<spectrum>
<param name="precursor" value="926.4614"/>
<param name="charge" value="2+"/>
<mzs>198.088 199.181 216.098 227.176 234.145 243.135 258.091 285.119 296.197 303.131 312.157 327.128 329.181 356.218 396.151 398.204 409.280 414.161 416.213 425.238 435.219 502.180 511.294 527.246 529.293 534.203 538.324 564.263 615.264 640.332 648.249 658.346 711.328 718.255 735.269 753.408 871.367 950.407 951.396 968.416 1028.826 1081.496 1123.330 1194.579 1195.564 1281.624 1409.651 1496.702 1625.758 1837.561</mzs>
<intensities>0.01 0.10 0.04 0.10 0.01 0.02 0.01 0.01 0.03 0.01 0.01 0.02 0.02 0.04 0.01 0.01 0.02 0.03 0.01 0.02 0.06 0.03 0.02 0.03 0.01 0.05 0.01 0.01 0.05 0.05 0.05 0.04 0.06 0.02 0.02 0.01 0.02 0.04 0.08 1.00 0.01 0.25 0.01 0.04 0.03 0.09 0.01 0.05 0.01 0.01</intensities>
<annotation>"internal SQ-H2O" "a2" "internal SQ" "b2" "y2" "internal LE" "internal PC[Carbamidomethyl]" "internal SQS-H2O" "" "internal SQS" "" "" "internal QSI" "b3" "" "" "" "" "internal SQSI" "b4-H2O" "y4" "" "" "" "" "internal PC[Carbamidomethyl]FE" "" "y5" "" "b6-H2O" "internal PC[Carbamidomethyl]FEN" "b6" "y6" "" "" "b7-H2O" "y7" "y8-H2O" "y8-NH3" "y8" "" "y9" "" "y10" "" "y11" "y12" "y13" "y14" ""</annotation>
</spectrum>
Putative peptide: LLESQSIIPC[Carbamidomethyl]FENSSK
Probability: 99%
Other candidates: none close
Modified residues: carbamidomethylation on C10 | Monoisotopic mass: 1850.9084 Da | Error: -0.1 ppm | Backbone bonds with an ion: 12 of 15 | Source protein: Bifunctional 3'-phosphoadenosine 5'-phosphosulfate synthase isoform X1 (LOC113502400, A0A7E5WGC3) | Taxon: Trichoplusia ni | Precursor neutral mass: 1850.908 Da

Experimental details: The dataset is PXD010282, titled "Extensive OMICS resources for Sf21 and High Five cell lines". Species in the dataset: Spodoptera frugiperda and Trichoplusia ni. The sample: strain: High Five; material: cells; extract: tryptic peptides, high pH reversed-phase prefractionated; method: MaxQuant Andromeda peak list, HCD FTMS. The digestion used trypsin. Charge deconvolution was applied to those fragments whose charge was readable.